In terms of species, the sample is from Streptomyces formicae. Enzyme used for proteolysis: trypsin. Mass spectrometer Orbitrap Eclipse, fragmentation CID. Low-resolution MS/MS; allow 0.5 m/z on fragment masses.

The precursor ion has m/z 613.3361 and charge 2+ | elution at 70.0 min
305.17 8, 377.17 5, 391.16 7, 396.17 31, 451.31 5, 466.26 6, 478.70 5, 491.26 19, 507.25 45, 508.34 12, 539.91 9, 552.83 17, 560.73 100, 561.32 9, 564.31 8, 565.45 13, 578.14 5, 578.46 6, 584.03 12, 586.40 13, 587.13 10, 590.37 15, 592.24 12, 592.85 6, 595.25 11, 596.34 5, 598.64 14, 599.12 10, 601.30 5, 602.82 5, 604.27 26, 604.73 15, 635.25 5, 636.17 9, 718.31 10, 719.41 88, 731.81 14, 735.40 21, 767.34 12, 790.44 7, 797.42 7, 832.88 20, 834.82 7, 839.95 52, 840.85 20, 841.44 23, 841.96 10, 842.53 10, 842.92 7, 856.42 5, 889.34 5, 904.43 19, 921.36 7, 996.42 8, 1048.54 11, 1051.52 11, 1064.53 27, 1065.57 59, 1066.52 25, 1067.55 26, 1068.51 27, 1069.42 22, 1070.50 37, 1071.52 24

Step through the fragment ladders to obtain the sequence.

The precursor sits at m/z 613.3361 with charge 2+, so the neutral mass is 1224.658 Da.

y ions: C-terminus first, starting mass water plus a proton (19.018):
y 507.25: +488.23 = an unresolved gap
y 636.17: +128.92 = E
y 735.40: +99.23 = V
The gap from the last y ion to the whole peptide (MH+) is 490.26, which corresponds to W with the terminal +304.21

The b ladder begins at 1.007 (a proton) and is read from the N-terminus:
b1 491.26: +490.25 = W with the terminal +304.21
b2 590.37: +99.11 = V
b3 719.41: +129.04 = E
b4 790.44: +71.03 = A
b5 904.43: +113.99 = N
b6 1051.52: +147.09 = F
Between the last b ion and the whole peptide (MH+ - H2O): 156.13 = R

The peptide assignment is (tmtpro)-WVEANFR, for which the calculated mass is 1224.658 Da.

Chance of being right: 99%
Marked peaks:
* 507.25 = y4
* 636.17 = y5
* 735.40 = y6
* 491.26 = b1
* 590.37 = b2
* 719.41 = b3
* 790.44 = b4
* 904.43 = b5
* 1051.52 = b6
* 305.17 = y2-NH3
* 718.31 = y6-NH3
* 604.27 = precursor-H2O 2+
* 508.34 = y4 M+1